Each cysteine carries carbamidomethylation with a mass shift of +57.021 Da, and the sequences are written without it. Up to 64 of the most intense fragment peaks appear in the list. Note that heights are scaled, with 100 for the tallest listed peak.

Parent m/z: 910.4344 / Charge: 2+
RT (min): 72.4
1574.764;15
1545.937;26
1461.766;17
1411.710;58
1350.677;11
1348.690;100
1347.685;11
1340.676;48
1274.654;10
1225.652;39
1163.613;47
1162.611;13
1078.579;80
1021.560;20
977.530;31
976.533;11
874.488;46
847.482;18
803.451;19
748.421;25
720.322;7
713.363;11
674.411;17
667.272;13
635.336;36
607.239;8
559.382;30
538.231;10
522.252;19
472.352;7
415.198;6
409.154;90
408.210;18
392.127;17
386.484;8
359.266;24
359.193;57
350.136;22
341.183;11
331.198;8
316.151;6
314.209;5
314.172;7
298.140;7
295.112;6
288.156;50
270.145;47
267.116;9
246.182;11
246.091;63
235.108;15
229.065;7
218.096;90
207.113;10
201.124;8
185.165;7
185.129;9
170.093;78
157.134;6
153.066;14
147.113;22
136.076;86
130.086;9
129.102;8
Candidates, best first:
* NMYADFGFAEDSILVK (99%)
Modifications: none; Chemical formula: C83H122N18O26S; Theoretical neutral mass: 1818.8498 Da; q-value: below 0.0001; Protein match: Threonine--tRNA ligase (thrS, A0A0B7GZ01); Residues: 346-361; Observed mass: 1818.854 Da
Peaks accounted for:
- a2, 218.096
- b3, 409.154
- imm Y, 136.076
- y10, 1078.579
- b2, 246.091
- y13, 1411.710
- y12, 1340.676
- y8, 874.488
- y11, 1225.652
- y5, 559.382
- y3, 359.266
- y1, 147.113
- internal YAD, 350.136
- y9, 1021.560
- y7, 803.451
- y6, 674.411
- b3-NH3, 392.127
- y14, 1574.764
- internal YA, 235.108
- y2, 246.182
- internal YA-CO, 207.113
- y1-NH3, 130.086
- internal MY-CO, 267.116
- y1-H2O, 129.102
- internal SI, 201.124
- b2-NH3, 229.065
- y4, 472.352
- internal DSI-H2O, 298.140
- internal DSI, 316.151
- internal MY, 295.112
- internal SIL, 314.209

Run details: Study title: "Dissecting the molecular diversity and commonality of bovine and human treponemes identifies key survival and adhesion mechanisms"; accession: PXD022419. The protease here was trypsin. Which instrument? Q Exactive.